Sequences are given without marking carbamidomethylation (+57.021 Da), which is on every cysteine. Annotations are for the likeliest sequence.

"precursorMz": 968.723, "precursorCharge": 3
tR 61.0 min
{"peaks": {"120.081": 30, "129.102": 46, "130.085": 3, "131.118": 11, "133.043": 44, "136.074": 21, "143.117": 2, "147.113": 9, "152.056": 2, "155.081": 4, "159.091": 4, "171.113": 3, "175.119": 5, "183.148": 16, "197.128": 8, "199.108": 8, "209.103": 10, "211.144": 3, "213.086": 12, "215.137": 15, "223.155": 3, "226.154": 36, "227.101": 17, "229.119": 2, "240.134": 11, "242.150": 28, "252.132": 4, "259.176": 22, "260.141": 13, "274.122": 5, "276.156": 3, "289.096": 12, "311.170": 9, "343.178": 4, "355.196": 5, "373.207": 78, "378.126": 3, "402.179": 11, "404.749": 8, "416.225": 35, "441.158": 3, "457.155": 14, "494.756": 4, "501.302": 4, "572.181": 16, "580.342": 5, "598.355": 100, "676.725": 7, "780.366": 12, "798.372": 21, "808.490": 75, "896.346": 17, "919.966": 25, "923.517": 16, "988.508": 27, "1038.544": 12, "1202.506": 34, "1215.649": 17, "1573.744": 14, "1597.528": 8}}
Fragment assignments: 147.113 y1 +K, 276.156 y2 +E, 373.207 y3 +P, 501.302 y4 +K, 598.355 y5 +P, 808.490 y7 +PI, 404.749 y7 2+, 923.517 y8 +D, 1038.544 y9 +D, 242.150 b3 +AGL, 402.179 b4 +C, 129.102 y1-H2O, 130.085 y1-NH3, 355.196 y3-H2O, 580.342 y5-H2O, 1573.744 y14-H3PO4, 143.117 internal GL-CO, 171.113 internal GL, 183.148 internal PI-CO, 199.108 internal PE-CO, 211.144 internal PI, 213.086 internal PD, 226.154 internal PK, 227.101 internal PE, 274.122 internal LC, 378.126 internal FDD, 457.155 internal PDED, 572.181 internal PDEDD, 120.081 immonium F, 133.043 immonium C(cam)
Proposed sequence: AGLCPDEDDMEGDS[+79.9663]FFDDPIPKPEK
P(correct): 90%
Chemical formula: C121H179N28O49PS2 | Calculated monoisotopic mass: 2903.1555 Da | Intensity explained: 63% | Backbone bonds with an ion: 10 of 24 | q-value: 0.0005 | Protein match: Centrosomal protein 43 (CEP43, O95684) | Position in protein: 241-265 | Taxon: Homo sapiens

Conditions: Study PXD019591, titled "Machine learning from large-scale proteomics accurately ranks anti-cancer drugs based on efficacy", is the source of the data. Sample source (organism): Homo sapiens. Sample details: material: cancer cell line. Proteins were digested with trypsin. Recorded on Q Exactive Plus.